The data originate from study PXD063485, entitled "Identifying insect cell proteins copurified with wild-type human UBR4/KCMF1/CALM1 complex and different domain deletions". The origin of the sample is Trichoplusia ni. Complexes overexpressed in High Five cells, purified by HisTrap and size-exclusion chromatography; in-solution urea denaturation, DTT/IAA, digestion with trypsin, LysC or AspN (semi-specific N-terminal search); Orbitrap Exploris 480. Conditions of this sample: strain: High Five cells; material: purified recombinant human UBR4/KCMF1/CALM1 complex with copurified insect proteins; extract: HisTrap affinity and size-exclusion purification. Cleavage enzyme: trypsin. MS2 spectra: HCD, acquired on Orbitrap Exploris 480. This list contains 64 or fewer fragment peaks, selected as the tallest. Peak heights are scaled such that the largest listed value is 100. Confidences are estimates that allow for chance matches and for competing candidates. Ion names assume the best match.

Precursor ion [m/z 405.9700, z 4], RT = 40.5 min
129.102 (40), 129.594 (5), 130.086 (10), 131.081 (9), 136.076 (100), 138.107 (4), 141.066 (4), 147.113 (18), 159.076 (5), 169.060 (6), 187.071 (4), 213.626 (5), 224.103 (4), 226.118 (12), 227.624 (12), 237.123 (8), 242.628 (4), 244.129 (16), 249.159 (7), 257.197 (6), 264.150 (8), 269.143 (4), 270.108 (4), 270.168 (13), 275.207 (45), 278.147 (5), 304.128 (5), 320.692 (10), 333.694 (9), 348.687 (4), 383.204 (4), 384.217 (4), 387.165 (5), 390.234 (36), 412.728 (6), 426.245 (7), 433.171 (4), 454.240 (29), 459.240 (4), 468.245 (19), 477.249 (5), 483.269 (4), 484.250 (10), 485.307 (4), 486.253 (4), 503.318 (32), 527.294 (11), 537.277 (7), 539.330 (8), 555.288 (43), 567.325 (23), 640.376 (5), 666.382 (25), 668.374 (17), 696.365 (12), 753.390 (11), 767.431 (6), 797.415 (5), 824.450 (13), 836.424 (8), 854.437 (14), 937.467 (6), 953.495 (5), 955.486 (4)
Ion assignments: 147.113 = y1 +K | 275.207 = y2 +K | 138.107 = y2²⁺ | 390.234 = y3 +D | 503.318 = y4 +I | 666.382 = y5 +Y | 333.694 = y5²⁺ | 767.431 = y6 +T | 384.217 = y6²⁺ | 824.450 = y7 +G | 412.728 = y7²⁺ | 953.495 = y8 +E | 477.249 = y8²⁺ | 484.250 = b4 | 242.628 = b4²⁺ | 555.288 = b5 +A | 278.147 = b5²⁺ | 668.374 = b6 +I | 797.415 = b7 +E | 854.437 = b8 +G | 955.486 = b9 +T | 129.102 = y1-H2O | 130.086 = y1-NH3 | 257.197 = y2-H2O | 129.594 = y2-NH3²⁺ | 485.307 = y4-H2O | 468.245 = y8-H2O²⁺ | 537.277 = b5-H2O | 269.143 = b5-H2O²⁺ | 836.424 = b8-H2O | 937.467 = b9-H2O | 527.294 = a5 | 640.376 = a6 | 131.081 = internal GT-CO | 141.066 = internal GT-H2O | 159.076 = internal GT | 169.060 = internal EG-H2O | 187.071 = internal EG | 244.129 = internal DK | 383.204 = internal PRE | 454.240 = internal PREA | 567.325 = internal PREAI | 696.365 = internal PREAIE | 136.076 = imm. Y
Putative IDs:
- TPREAIEGTYIDKK [99%]
PTMs: none
Formula: C71H117N19O24
Calculated mass: 1619.8519 Da
Error: -0.6 ppm
Bond coverage: 10 of 13
Species: Trichoplusia ni
Residues the ladder does not order: T1-E4